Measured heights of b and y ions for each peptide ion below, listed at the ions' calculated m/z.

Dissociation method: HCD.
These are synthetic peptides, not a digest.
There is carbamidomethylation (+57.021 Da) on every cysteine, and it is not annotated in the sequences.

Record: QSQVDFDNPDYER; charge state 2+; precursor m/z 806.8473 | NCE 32
mz:175.119 int:19 "y(1)"
mz:216.098 int:23 "b(2)"
mz:304.162 int:9 "y(2)"
mz:344.156 int:26 "b(3)"
mz:443.225 int:4 "b(4)"
mz:467.225 int:46 "y(3)"
mz:528.225 int:1 "y(8)^2"
mz:558.252 int:2 "b(5)"
mz:582.252 int:8 "y(4)"
mz:679.305 int:67 "y(5)"
mz:793.348 int:73 "y(6)"
mz:908.374 int:41 "y(7)"
mz:1055.443 int:58 "y(8)"
mz:1170.470 int:100 "y(9)"
mz:1269.538 int:42 "y(10)"
mz:1397.597 int:14 "y(11)"
mz:1484.629 int:5 "y(12)"

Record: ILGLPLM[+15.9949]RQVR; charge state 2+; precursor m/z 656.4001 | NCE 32
mz:175.119 int:61 "y(1)"
mz:227.175 int:29 "b(2)"
mz:274.187 int:4 "y(2)"
mz:284.197 int:100 "b(3)"
mz:397.281 int:11 "b(4)"
mz:402.246 int:10 "y(3)"
mz:458.263 int:9 "y(7)^2"
mz:543.316 int:10 "y(9)^2"
mz:558.347 int:5 "y(4)"
mz:599.858 int:6 "y(10)^2"
mz:915.519 int:8 "y(7)"
mz:1085.625 int:2 "y(9)"
mz:1137.681 int:7 "b(10)"

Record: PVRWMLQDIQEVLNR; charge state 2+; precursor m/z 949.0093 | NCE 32
mz:175.119 int:36 "y(1)"
mz:197.128 int:4 "b(2)"
mz:289.162 int:6 "y(2)"
mz:353.230 int:33 "b(3)"
mz:402.246 int:7 "y(3)"
mz:501.314 int:34 "y(4)"
mz:630.357 int:6 "y(5)"
mz:698.856 int:18 "b(11)^2"
mz:758.416 int:5 "y(6)"
mz:783.433 int:6 "b(6)"
mz:850.949 int:5 "y(13)^2"
mz:871.500 int:93 "y(7)"
mz:911.492 int:13 "b(7)"
mz:986.527 int:14 "y(8)"
mz:1026.519 int:100 "b(8)"
mz:1114.585 int:7 "y(9)"
mz:1139.603 int:4 "b(9)"
mz:1227.669 int:19 "y(10)"
mz:1267.662 int:7 "b(10)"
mz:1358.710 int:11 "y(11)"
mz:1396.704 int:20 "b(11)"
mz:1544.789 int:17 "y(12)"

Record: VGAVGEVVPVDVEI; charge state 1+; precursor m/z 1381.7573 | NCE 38
mz:132.102 int:3 "y(1)"
mz:157.097 int:37 "b(2)"
mz:228.134 int:100 "b(3)"
mz:261.145 int:7 "y(2)"
mz:327.203 int:55 "b(4)"
mz:384.224 int:14 "b(5)"
mz:513.267 int:100 "b(6)"
mz:612.335 int:27 "b(7)"
mz:671.361 int:10 "y(6)"

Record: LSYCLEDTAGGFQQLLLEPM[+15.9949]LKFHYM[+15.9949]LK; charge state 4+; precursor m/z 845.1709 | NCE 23
mz:147.113 int:8 "y(1)"
mz:201.123 int:18 "b(2)"
mz:407.232 int:7 "y(3)"
mz:524.217 int:17 "b(4)"
mz:570.296 int:6 "y(4)"
mz:637.301 int:12 "b(5)"
mz:646.019 int:5 "y(15)^3"
mz:670.349 int:52 "y(10)^2"
mz:707.354 int:5 "y(5)"
mz:734.870 int:28 "y(11)^2"
mz:766.344 int:20 "b(6)"
mz:775.743 int:6 "y(19)^3"
mz:791.412 int:79 "y(12)^2"
mz:847.954 int:100 "y(13)^2"
mz:871.447 int:7 "y(22)^3"
mz:881.371 int:10 "b(7)"
mz:904.496 int:59 "y(14)^2"
mz:952.155 int:7 "y(24)^3"
mz:968.525 int:39 "y(15)^2"
mz:982.419 int:8 "b(8)"
mz:1032.555 int:24 "y(16)^2"
mz:1053.456 int:8 "b(9)"
mz:1106.089 int:11 "y(17)^2"
mz:1134.600 int:5 "y(18)^2"
mz:1163.110 int:22 "y(19)^2"
mz:1167.499 int:20 "b(11)"
mz:1314.567 int:8 "b(12)"
mz:1339.690 int:9 "y(10)"

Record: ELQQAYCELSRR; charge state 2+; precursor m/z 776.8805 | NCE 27
mz:175.119 int:58 "y(1)"
mz:371.193 int:10 "b(3)"
mz:499.251 int:8 "b(4)"
mz:527.759 int:8 "y(8)^2"
mz:531.336 int:16 "y(4)"
mz:570.288 int:14 "b(5)"
mz:591.788 int:11 "y(9)^2"
mz:655.817 int:24 "y(10)^2"
mz:660.379 int:6 "y(5)"
mz:712.359 int:100 "y(11)^2"
mz:983.473 int:11 "y(7)"
mz:1378.642 int:27 "b(11)"

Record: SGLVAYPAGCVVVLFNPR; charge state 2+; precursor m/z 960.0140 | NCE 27
mz:175.119 int:1 "y(1)"
mz:258.145 int:16 "b(3)"
mz:272.172 int:5 "y(2)"
mz:357.213 int:9 "b(4)"
mz:386.215 int:6 "y(3)"
mz:428.250 int:28 "b(5)"
mz:533.283 int:5 "y(4)"
mz:591.314 int:17 "b(6)"
mz:646.367 int:8 "y(5)"
mz:664.861 int:19 "y(12)^2"
mz:688.366 int:1 "b(7)"
mz:745.436 int:6 "y(6)"
mz:746.392 int:14 "y(13)^2"
mz:759.404 int:1 "b(8)"
mz:781.911 int:1 "y(14)^2"
mz:816.425 int:1 "b(9)"
mz:831.445 int:1 "y(15)^2"
mz:844.504 int:5 "y(7)"
mz:943.572 int:3 "y(8)"
mz:976.456 int:1 "b(10)"
mz:1075.524 int:1 "b(11)"
mz:1103.603 int:3 "y(9)"
mz:1160.625 int:7 "y(10)"
mz:1174.593 int:1 "b(12)"
mz:1231.662 int:4 "y(11)"
mz:1273.661 int:1 "b(13)"
mz:1328.714 int:100 "y(12)"
mz:1386.745 int:1 "b(14)"
mz:1491.778 int:15 "y(13)"
mz:1562.815 int:10 "y(14)"
mz:1661.883 int:1 "y(15)"

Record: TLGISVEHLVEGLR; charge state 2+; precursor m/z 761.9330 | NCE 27
mz:175.119 int:13 "y(1)"
mz:215.139 int:23 "b(2)"
mz:272.160 int:46 "b(3)"
mz:345.224 int:19 "y(3)"
mz:385.245 int:13 "b(4)"
mz:412.243 int:4 "y(7)^2"
mz:474.267 int:12 "y(4)"
mz:569.814 int:36 "y(10)^2"
mz:573.336 int:17 "y(5)"
mz:626.356 int:18 "y(11)^2"
mz:654.867 int:100 "y(12)^2"
mz:686.420 int:16 "y(6)"
mz:700.388 int:5 "b(7)"
mz:711.409 int:9 "y(13)^2"
mz:823.478 int:43 "y(7)"
mz:837.446 int:10 "b(8)"
mz:950.531 int:12 "b(9)"
mz:952.521 int:53 "y(8)"
mz:1049.599 int:7 "b(10)"
mz:1051.589 int:26 "y(9)"
mz:1138.621 int:85 "y(10)"
mz:1178.642 int:12 "b(11)"
mz:1251.706 int:6 "y(11)"
mz:1308.727 int:33 "y(12)"
mz:1348.747 int:7 "b(13)"

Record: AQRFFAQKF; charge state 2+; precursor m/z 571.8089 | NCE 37
mz:166.086 int:17 "y(1)"
mz:200.103 int:15 "b(2)"
mz:294.181 int:36 "y(2)"
mz:325.674 int:3 "b(5)^2"
mz:356.204 int:25 "b(3)"
mz:361.193 int:3 "b(6)^2"
mz:425.222 int:3 "b(7)^2"
mz:493.277 int:3 "y(4)"
mz:503.272 int:14 "b(4)"
mz:650.341 int:50 "b(5)"
mz:721.378 int:85 "b(6)"
mz:849.437 int:100 "b(7)"
mz:943.515 int:4 "y(7)"
mz:977.532 int:6 "b(8)"

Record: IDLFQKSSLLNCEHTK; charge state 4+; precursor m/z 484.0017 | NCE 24
mz:147.113 int:2 "y(1)"
mz:193.113 int:1 "y(3)^2"
mz:229.118 int:20 "b(2)"
mz:248.160 int:3 "y(2)"
mz:337.650 int:2 "y(5)^2"
mz:342.202 int:3 "b(3)"
mz:385.219 int:2 "y(3)"
mz:394.671 int:5 "y(6)^2"
mz:416.732 int:1 "b(7)^2"
mz:439.559 int:1 "y(11)^3"
mz:451.213 int:6 "y(7)^2"
mz:460.248 int:2 "b(8)^2"
mz:482.245 int:2 "y(12)^3"
mz:489.271 int:1 "b(4)"
mz:507.755 int:3 "y(8)^2"
mz:514.262 int:3 "y(4)"
mz:516.790 int:2 "b(9)^2"
mz:531.268 int:20 "y(13)^3"
mz:551.271 int:3 "y(9)^2"
mz:568.963 int:54 "y(14)^3"
mz:573.332 int:1 "b(10)^2"
mz:594.788 int:6 "y(10)^2"
mz:596.298 int:1 "b(15)^3"
mz:607.305 int:100 "y(15)^3"
mz:617.329 int:1 "b(5)"
mz:630.353 int:1 "b(11)^2"
mz:658.835 int:6 "y(11)^2"
mz:674.293 int:7 "y(5)"
mz:722.864 int:8 "y(12)^2"
mz:745.424 int:1 "b(6)"
mz:788.336 int:15 "y(6)"
mz:796.398 int:17 "y(13)^2"
mz:832.456 int:1 "b(7)"
mz:901.420 int:4 "y(7)"
mz:919.488 int:5 "b(8)"
mz:1032.572 int:2 "b(9)"